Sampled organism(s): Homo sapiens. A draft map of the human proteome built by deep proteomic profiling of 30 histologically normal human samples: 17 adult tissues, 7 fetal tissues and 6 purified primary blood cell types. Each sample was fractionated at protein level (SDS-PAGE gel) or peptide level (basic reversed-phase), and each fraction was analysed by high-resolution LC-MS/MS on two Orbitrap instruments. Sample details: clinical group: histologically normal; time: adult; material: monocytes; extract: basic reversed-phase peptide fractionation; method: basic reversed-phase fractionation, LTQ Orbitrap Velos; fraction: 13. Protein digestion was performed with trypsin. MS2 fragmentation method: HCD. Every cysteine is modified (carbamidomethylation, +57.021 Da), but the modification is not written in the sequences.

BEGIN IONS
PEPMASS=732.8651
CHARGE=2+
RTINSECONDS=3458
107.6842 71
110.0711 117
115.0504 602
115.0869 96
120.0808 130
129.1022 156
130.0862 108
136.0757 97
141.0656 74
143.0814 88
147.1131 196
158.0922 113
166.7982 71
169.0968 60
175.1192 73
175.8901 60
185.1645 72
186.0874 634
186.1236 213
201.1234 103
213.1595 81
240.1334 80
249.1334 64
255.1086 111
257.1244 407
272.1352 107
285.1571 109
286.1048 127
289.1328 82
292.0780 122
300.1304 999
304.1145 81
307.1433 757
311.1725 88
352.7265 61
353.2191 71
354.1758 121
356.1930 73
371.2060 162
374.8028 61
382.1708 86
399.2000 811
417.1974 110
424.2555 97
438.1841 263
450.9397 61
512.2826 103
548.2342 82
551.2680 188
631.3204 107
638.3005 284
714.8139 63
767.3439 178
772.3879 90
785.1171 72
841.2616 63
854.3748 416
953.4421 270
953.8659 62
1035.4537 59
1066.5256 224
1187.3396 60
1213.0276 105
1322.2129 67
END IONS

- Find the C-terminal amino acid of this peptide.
  The residue is lysine (K).

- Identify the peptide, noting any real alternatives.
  {"[+43.0058]-AANVLVSESLMCK": "99%"}

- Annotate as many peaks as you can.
  300.1304 is b3+; 399.2000 is b4+; 307.1433 is y2+; 186.0874 is b2+; 115.0504 is b1+; 854.3748 is y7+; 638.3005 is y5+; 953.4421 is y8+; 438.1841 is y3+; 1066.5256 is y9+; 147.1131 is y1+; 551.2680 is y4+; 767.3439 is y6+; 371.2060 is a4+; 129.1022 is y1-H2O+; 286.1048 is int SES-H2O; 292.0780 is int MC; 158.0922 is a2+; 417.1974 is int SESL; 285.1571 is int ANV; 130.0862 is y1-NH3+; 631.3204 is y11-H2O++; 272.1352 is a3+; 201.1234 is int SL; 512.2826 is b5+; 382.1708 is b4-NH3+; 289.1328 is y2-H2O+; 213.1595 is int VL; 304.1145 is int SES; 185.1645 is int VL-CO

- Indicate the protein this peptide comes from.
  Tyrosine-protein kinase Lyn (LYN, P07948), residues 370 to 382.

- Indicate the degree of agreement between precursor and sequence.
  Expected m/z 732.8629; deviation +3.0 ppm.